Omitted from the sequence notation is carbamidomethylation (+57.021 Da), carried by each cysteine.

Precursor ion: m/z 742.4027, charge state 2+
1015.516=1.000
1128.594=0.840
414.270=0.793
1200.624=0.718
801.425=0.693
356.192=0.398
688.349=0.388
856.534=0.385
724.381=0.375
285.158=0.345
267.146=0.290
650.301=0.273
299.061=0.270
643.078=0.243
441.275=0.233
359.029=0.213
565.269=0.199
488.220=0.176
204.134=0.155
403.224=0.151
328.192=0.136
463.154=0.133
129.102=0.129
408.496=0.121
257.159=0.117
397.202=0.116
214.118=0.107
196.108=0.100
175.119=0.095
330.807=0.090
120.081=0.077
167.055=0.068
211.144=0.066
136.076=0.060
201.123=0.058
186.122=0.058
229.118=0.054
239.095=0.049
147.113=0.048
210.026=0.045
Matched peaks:
y1 +K 147.113
y2 +G 204.134
y4 +PL 414.270
y6 +CN 688.349
y7 +I 801.425
y9 +DV 1015.516
b2 +(+27.99)-GK 214.118
b3 +A 285.158
b4 +A 356.192
y1-H2O 129.102
b2-H2O 196.108
b3-H2O 267.146
a2 186.122
a3 257.159
internal ID-CO 201.123
internal PL 211.144
internal ID 229.118
Call: (+27.99)-GKAAIDVICNPLGK (50%); or GK(+27.99)AAIDVICNPLGK (35%)
Protein: ADP,ATP carrier protein (CHLRE_08g358526v5, A8JID6)
Measured neutral mass: 1482.791 Da

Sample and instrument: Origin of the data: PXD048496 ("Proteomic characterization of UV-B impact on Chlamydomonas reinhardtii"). Derived from Chlamydomonas reinhardtii. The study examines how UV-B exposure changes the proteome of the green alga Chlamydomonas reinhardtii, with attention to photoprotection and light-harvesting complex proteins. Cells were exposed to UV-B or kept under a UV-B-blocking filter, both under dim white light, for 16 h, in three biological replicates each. Conditions of this sample: material: cells, membrane-enriched pellet; treatment: UV-B; time: 16 h; medium: High Salt Medium. Proteolytic enzyme: trypsin. The instrument used was Q Exactive HF.